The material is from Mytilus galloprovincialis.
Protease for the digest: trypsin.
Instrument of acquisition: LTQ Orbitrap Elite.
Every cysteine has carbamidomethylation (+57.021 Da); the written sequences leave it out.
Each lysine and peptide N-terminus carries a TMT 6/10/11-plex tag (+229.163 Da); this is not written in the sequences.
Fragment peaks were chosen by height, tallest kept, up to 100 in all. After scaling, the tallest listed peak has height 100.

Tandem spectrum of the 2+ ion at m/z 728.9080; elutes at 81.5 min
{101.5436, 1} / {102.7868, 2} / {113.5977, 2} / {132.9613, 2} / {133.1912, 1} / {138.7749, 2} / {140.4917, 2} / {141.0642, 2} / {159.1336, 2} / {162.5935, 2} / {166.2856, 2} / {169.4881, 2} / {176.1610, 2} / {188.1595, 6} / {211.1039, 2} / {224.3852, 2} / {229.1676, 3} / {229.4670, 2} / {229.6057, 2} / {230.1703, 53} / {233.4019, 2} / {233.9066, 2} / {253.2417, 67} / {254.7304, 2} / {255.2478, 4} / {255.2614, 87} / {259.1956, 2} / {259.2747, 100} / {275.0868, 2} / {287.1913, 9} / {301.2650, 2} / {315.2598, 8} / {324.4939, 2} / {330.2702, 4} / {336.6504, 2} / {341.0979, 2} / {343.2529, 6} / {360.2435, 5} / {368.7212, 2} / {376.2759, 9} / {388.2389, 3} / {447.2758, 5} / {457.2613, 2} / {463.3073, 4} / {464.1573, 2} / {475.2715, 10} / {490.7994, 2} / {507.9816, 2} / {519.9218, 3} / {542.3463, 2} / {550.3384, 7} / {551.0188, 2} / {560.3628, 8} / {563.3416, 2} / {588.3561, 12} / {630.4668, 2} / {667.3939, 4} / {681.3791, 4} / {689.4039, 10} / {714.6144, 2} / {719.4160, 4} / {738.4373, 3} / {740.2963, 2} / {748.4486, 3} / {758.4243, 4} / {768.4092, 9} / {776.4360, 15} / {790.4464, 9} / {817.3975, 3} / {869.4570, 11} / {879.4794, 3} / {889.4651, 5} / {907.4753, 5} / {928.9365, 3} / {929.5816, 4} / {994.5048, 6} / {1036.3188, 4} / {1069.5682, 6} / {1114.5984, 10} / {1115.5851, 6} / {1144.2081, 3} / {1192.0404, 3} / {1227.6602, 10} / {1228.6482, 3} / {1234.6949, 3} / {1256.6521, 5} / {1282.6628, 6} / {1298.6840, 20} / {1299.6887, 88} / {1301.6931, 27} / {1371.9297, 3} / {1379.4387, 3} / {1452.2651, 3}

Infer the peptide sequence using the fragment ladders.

The precursor's neutral mass is 1455.801 Da, given m/z 728.9080 and charge 2+.

y-ion series, C-terminus onward, starting at 19.018 (water plus a proton):
y1 376.2759: +357.2581 = K(+229.16)
y2 463.3073: +87.0314 = S
y3 550.3384: +87.0311 = S
y4 681.3791: +131.0407 = M
y5 768.4092: +87.0301 = S
y6 869.4570: +101.0478 = T
y8 1069.5682: +200.1112 = a gap that may be L/I + S, or T + V (this step gives no order)
Taking the last y ion from MH+ leaves 387.24 = a gap that may be A + S, or G + T, after taking off the terminal +229.16 (this step gives no order)

Series: b; read from: N-terminus; start: a proton (1.007):
b1 287.1913: +286.1840 = G with the terminal +229.16
b2 388.2389: +101.0476 = T
b3 475.2715: +87.0326 = S
b4 588.3561: +113.0846 = L/I
b5 689.4039: +101.0478 = T
b6 776.4360: +87.0321 = S
b7 907.4753: +131.0393 = M
b8 994.5048: +87.0295 = S
What is left from the last b ion to MH+ less water: 444.29 = a gap that may be K(+229.16) + S (this step gives no order)

Sequence matched: GTSITSMSSK (theoretical mass 1455.801 Da). The ladders do not distinguish L from I.

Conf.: confident, 99%
Peak identities: 230.1703 is intact tag | 259.1956 is a1 | 287.1913 is b1 | 360.2435 is a2 | 376.2759 is y1 | 388.2389 is b2 | 447.2758 is a3 | 457.2613 is b3-H2O | 463.3073 is y2 | 475.2715 is b3 | 550.3384 is y3 | 560.3628 is a4 | 588.3561 is b4 | 681.3791 is y4 | 689.4039 is b5 | 758.4243 is b6-H2O | 768.4092 is y5 | 776.4360 is b6 | 869.4570 is y6 | 879.4794 is a7 | 889.4651 is b7-H2O | 907.4753 is b7 | 994.5048 is b8 | 1069.5682 is y8